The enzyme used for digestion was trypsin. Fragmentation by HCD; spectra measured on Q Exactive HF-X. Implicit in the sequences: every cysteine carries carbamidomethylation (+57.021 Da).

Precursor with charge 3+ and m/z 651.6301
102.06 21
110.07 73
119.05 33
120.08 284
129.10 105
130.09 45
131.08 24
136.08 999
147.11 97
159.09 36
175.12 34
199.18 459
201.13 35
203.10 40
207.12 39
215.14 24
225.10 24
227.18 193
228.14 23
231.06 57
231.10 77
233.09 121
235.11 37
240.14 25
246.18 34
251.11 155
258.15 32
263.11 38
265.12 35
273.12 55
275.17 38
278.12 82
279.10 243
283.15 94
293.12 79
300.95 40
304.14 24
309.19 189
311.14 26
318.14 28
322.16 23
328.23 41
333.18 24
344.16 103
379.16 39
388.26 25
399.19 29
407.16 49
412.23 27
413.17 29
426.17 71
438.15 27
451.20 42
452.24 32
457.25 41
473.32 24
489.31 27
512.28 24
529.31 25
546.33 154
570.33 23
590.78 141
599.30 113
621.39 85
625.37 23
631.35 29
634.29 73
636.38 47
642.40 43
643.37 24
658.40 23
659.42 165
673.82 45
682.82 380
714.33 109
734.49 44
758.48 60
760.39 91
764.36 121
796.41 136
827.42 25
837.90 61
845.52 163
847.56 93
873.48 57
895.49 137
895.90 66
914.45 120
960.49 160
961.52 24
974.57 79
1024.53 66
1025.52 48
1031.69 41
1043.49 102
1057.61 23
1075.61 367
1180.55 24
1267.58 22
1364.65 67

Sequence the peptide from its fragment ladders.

In neutral form, the 3+ precursor at m/z 651.6301 has a mass of 1951.868 Da.

y series | from C-terminus | start H2O + H+ (19.018):
y1 175.12: +156.10 = R
y3 452.24: +277.12 = a gap that may be N + Y (this step gives no order)
y4 599.30: +147.06 = F
y5 714.33: +115.03 = D
y6 827.42: +113.09 = L/I
y7 914.45: +87.03 = S
y8 1043.49: +129.04 = E
y9 1180.55: +137.06 = H
y10 1267.58: +87.03 = S
y11 1364.65: +97.07 = P
What remains between the final y ion and the whole peptide (MH+)? 588.23 = residues not identified by this step

b series from the N-terminal end, starting value H+ (1.007):
b2 279.10: +278.09 = a gap that may be D + Y, or F + M, or M + M(+15.99) (this step gives no order)
b3 426.17: +147.07 = F

The complement of y 1364.65 lies 163.06 from b 426.17: Y

Sequence with mass gaps: [gap 278.09]FYPSHESLDF[gap 277.12]R. Mass does not tell L from I, so L stands for either.

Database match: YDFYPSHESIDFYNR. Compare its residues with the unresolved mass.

278.09: YD, 278.090 by calculation
277.12: YN, 277.106 by calculation
Peptide mass: 1951.838 Da (calculated).

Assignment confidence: 0.99
Labelled peaks:
* 136.08 = Imm-Y
* 682.82 = y11^2
* 120.08 = Imm-F
* 279.10 = b2
* 251.11 = a2
* 590.78 = y9^2
* 764.36 = y12^2
* 914.45 = y7
* 599.30 = y4
* 714.33 = y5
* 1043.49 = y8
* 110.07 = Imm-H
* 634.29 = y10^2
* 426.17 = b3
* 1364.65 = y11
* 837.90 = y13^2
* 673.82 = y11-18^2
* 451.20 = int PSHE
* 175.12 = y1
* 452.24 = y3
* 827.42 = y6
* 304.14 = int PSH-18
* 1180.55 = y9
* 322.16 = int PSH
* 1267.58 = y10
* 102.06 = Imm-E
Probable co-eluting peptide: LITESVIGTIQK [z=2] - y1 147.11, b2 227.18, y2 275.17, b3 328.23, y3 388.26, y4 489.31, y5 546.33, b6 643.37, y6 659.42, y7 758.48, y8 845.52, y9 974.57, y10 1075.61